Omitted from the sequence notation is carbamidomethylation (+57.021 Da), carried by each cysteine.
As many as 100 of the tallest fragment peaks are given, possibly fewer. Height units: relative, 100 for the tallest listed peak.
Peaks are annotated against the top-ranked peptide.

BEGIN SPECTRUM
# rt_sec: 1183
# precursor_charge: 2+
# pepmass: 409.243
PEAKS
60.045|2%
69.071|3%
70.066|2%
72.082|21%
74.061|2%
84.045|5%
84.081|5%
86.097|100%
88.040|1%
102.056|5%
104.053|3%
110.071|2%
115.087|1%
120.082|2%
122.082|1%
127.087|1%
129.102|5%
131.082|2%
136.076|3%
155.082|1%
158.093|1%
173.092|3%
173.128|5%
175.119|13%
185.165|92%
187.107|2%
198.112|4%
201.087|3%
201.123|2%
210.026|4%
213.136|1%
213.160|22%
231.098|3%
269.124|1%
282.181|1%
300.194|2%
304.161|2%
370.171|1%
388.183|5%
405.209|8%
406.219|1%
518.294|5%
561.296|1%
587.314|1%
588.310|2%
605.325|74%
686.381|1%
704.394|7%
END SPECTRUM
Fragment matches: {"y1": 175.119, "y2": 304.161, "y3": 405.209, "y4": 518.294, "y5": 605.325, "y6": 704.394, "b2": 213.160, "b3": 300.194, "y1-NH3": 158.093, "y3-NH3": 388.183, "y5-H2O": 587.314, "y6-H2O": 686.381, "b3-H2O": 282.181, "a2": 185.165, "int(SI-CO)": 173.128, "int(VS)": 187.107, "int(SI)": 201.123, "int(TE)": 231.098, "imm. S": 60.045, "imm. V": 72.082, "imm. T": 74.061, "imm. E-H2O": 84.045, "imm. L/I": 86.097, "imm. E": 102.056}
Proposed peptide: IVSITER [firm, 99%]
PTMs: none
Chemical formula: C35H64N10O12
Theoretical neutral mass: 816.4705 Da
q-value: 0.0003
Neutral mass: 816.471 Da

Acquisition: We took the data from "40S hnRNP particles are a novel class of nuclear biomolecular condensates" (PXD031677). Sample species: Homo sapiens. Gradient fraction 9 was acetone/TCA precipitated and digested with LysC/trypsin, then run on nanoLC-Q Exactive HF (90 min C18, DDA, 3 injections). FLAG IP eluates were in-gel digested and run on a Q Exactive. Digestion enzyme: trypsin.